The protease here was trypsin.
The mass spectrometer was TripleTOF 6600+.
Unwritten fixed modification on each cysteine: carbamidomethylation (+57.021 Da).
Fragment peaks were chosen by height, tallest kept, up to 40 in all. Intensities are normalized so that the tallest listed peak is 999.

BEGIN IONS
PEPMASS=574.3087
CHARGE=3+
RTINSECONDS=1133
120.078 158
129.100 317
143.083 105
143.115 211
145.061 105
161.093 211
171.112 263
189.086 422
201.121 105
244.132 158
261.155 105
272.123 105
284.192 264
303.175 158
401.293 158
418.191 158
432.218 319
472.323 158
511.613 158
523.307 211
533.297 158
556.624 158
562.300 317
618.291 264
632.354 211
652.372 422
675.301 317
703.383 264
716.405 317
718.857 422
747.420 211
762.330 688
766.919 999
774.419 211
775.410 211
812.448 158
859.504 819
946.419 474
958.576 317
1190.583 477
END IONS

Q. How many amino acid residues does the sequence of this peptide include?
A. Length: 15 residues.

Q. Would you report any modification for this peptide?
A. Negative.

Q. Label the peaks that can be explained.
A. 401.293 y3 +ILR, 472.323 y4 +A, 632.354 y5 +C, 703.383 y6 +A, 774.419 y7 +A, 652.372 y11²⁺, 716.405 y12²⁺ +Q, 766.919 y13²⁺ +T, 511.613 y13³⁺, 189.086 b2 +ST, 418.191 b4 +TQ, 272.123 b3-H2O, 161.093 a2

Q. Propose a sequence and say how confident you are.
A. STTQIRPYAACAILR
P(correct): 99%
Other contenders: none found